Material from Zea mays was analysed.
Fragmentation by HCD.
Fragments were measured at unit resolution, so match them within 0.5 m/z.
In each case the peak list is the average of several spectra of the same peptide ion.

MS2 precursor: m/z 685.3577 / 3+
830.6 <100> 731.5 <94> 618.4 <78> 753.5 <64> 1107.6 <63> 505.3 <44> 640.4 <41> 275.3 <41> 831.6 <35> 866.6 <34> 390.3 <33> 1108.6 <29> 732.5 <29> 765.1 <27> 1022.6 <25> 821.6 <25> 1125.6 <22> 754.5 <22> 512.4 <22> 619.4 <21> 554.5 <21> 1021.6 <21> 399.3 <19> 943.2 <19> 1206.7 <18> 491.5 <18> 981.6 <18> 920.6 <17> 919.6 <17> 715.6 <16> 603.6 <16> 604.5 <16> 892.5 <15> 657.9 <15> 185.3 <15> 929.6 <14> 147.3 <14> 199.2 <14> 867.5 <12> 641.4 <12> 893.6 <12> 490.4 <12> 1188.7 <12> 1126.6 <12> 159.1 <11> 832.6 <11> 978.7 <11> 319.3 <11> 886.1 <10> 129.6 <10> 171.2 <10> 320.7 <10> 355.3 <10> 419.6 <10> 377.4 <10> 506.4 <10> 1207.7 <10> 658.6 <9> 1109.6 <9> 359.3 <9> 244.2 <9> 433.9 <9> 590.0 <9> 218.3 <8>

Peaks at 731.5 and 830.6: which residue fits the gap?
The match is valine (V): gap 99.1, residue mass 99.1.

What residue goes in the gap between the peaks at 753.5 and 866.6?
The residue matching the gap of 113.1 is leucine or isoleucine (L/I), residue mass 113.1.

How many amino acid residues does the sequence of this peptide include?
19 residues.

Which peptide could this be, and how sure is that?
C[Carbamidomethyl]THIQLLDGSVVLLDDGAK (99%)

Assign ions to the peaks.
mz,ion
147.3,y1
218.3,y2
275.3,y3
390.3,y4
505.3,y5
618.4,y6
731.5,y7
830.6,y8
929.6,y9
1188.7,y12
399.3,b3
512.4,b4
640.4,b5
753.5,b6
377.4,b6 2+
866.6,b7
433.9,b7 2+
981.6,b8
491.5,b8 2+
1125.6,b10
244.2,b2-H2O
554.5,b10-H2O 2+
1206.7,b11-H2O
506.4,y5 M+1
619.4,y6 M+1
641.4,b5 M+1
732.5,y7 M+1
754.5,b6 M+1
831.6,y8 M+1
867.5,b7 M+1
1126.6,b10 M+1
1207.7,b11-H2O M+1